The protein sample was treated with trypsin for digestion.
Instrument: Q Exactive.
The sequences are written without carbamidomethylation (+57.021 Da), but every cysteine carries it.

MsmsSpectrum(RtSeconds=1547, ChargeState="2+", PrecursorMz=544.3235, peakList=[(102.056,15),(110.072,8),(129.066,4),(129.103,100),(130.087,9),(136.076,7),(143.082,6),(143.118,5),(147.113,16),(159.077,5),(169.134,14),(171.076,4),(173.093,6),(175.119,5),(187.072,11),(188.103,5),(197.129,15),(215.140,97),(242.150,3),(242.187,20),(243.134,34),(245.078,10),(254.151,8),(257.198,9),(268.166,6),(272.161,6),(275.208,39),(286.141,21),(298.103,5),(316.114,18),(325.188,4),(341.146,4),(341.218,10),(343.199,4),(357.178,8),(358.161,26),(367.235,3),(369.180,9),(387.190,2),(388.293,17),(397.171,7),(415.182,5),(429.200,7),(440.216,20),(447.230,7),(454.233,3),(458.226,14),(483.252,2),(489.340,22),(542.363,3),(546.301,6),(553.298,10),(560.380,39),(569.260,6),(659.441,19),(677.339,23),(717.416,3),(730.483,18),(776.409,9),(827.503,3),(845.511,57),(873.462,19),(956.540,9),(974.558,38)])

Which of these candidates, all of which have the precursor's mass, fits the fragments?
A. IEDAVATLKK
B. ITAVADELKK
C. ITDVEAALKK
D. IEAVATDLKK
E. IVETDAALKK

Option A. Series b and y, matched ions: 12 for A, 5 for B, 5 for C, 6 for D and 4 for E.

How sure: 0.99
Fragment assignments:
y1	147.11
y2	275.21
y3	388.29
y4	489.34
y5	560.38
y6	659.44
y7	730.48
y8	845.51
y9	974.56
b2	243.13
b3	358.16
b4	429.20
y1-H2O	129.10
y1-NH3	130.09
y2-H2O	257.20
y5-H2O	542.36
y8-H2O	827.50
y9-H2O	956.54
a2	215.14
internal DA-CO	159.08
internal AT	173.09
internal DA	187.07
internal AVA	242.15
internal LK	242.19
internal ED	245.08
internal VAT-H2O	254.15
internal VAT	272.16
internal DAV	286.14
internal EDA-H2O	298.10
internal EDA	316.11
internal AVAT	343.20
internal DAVA	357.18
internal EDAV	415.18
imm(E)	102.06